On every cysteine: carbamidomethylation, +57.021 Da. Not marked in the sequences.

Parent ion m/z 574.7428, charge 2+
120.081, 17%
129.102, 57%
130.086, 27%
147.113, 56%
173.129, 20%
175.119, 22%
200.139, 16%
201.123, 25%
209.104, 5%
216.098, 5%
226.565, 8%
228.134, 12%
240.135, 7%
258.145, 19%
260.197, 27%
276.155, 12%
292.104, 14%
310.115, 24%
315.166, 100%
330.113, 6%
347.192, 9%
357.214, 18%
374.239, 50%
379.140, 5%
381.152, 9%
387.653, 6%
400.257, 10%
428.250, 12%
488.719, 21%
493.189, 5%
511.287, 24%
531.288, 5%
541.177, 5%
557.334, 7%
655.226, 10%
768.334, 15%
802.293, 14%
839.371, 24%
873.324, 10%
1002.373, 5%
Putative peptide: GDHACNFAEK (confidence 99%)
Mods: only the fixed ones | Intensity explained: 48% | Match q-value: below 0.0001 | Organism: Fervidobacterium pennivorans | Observed mass: 1147.471 Da | Residues the ladder does not order: G1-D2
Annotated peaks: Imm-F = 120.081; y1-H2O = 129.102; y1-NH3 = 130.086; y1 = 147.113; y2-H2O = 258.145; y2 = 276.155; b3-H2O = 292.104; b3 = 310.115; y3 = 347.192; b4 = 381.152; y8^2 = 488.719; int. ACNF = 493.189; b5 = 541.177; b6 = 655.226; y6 = 768.334; b7 = 802.293; y7 = 839.371; b8 = 873.324; b9 = 1002.373

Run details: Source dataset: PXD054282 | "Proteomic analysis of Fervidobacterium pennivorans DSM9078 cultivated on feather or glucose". Organism of origin: Fervidobacterium pennivorans DSM 9078. Sample details: strain: DSM 9078; genome: CP003260. Proteolysis was carried out with trypsin. Data acquired on Orbitrap Exploris 480.